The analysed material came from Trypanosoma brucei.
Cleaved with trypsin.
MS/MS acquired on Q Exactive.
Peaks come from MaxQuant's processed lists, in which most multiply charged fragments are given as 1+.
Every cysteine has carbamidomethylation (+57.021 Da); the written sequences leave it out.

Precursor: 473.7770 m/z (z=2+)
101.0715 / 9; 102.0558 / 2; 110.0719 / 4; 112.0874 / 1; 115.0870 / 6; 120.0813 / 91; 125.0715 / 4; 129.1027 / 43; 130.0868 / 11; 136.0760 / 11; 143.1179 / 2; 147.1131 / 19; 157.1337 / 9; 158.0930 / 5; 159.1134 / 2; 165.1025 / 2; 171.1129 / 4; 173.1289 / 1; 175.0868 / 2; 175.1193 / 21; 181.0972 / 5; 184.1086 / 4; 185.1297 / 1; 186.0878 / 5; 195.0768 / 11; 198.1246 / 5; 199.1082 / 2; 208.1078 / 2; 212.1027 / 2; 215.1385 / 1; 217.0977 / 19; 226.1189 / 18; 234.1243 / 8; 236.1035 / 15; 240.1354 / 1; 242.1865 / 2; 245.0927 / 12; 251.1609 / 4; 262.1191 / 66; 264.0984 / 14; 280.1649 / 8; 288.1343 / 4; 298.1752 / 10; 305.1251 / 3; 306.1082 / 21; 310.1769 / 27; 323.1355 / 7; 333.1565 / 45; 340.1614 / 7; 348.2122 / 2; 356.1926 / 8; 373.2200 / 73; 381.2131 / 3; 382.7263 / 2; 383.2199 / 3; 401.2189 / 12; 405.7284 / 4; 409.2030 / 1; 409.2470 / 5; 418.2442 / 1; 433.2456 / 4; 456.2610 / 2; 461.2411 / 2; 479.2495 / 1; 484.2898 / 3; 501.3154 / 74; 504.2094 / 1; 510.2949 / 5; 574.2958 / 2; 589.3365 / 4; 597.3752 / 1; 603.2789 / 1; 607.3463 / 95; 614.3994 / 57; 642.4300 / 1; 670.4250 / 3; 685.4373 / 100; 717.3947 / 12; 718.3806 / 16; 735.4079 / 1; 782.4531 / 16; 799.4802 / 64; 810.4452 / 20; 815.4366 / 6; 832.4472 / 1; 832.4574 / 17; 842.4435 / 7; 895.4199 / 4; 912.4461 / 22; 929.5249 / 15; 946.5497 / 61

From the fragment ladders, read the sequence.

Since the precursor at m/z 473.7770 has charge 2+, its neutral mass is 945.539 Da.

In the y series, reading runs from the C-terminus and begins at water plus a proton (19.018):
y1 175.1193: +156.1015 = R
y3 373.2200: +198.1007 = a gap consistent with P + T
y4 501.3154: +128.0954 = K
y5 614.3994: +113.0840 = L/I
y6 685.4373: +71.0379 = A
y7 799.4802: +114.0429 = N
MH+ exceeds the last y ion by 147.07, corresponding to F

Reading the b ions from the N-terminus, with a proton (1.007) as the start:
b2 262.1191: +261.1118 = a gap consistent with F + N
b3 333.1565: +71.0374 = A

Combined: FNALK[gap 198.1007]R. These steps give only the mass of each gap. I and L are not distinguished.

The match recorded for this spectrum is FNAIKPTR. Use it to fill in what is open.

The gap of 198.1007 is PT, calculated 198.100.
Its calculated mass is 945.540 Da, and the precursor gives 945.539.

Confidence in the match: 0.99
Assignments:
  112.0874 imm(R-NH3)
  120.0813 imm(F)
  157.1337 internal AI-CO
  158.0930 y1-NH3
  171.1129 internal PT-CO
  175.1193 y1
  181.0972 internal PT-H2O
  185.1297 internal AI
  186.0878 internal NA
  199.1082 internal PT
  234.1243 a2
  242.1865 internal IK
  245.0927 b2-NH3
  251.1609 y4(2+)
  262.1191 b2
  333.1565 b3
  356.1926 y3-NH3
  373.2200 y3
  484.2898 y4-NH3
  501.3154 y4
  597.3752 y5-NH3
  614.3994 y5
  685.4373 y6
  782.4531 y7-NH3
  799.4802 y7
  946.5497 precursor